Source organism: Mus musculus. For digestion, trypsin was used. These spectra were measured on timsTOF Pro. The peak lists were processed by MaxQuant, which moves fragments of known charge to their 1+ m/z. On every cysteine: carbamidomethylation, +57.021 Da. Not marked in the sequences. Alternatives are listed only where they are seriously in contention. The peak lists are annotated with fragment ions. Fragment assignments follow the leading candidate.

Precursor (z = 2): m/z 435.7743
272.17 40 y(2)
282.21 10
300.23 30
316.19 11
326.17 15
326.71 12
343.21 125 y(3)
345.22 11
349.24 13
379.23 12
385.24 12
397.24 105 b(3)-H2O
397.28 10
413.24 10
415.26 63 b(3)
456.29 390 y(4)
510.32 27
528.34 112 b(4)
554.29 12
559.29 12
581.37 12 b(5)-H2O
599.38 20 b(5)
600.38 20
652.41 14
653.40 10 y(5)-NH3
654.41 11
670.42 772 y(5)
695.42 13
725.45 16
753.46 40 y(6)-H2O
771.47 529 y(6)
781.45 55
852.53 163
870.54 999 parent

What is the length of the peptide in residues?
7 amino acid residues.

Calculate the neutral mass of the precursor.
A neutral mass of 869.534 Da follows from (m/z − 1.00728) × 2.

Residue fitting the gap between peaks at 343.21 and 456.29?
The step is 113.08; leucine or isoleucine (L/I) has residue mass 113.08 and matches it.

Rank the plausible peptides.
- VTK(+86.04)LAPR (90%)

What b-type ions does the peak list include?
b3, b4 and b5.

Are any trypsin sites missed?
Count: 0.

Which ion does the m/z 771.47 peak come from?
The ion y(6) gives the peak at m/z 771.47; it corresponds to the last 6 residues (TKLAPR), charge 1+.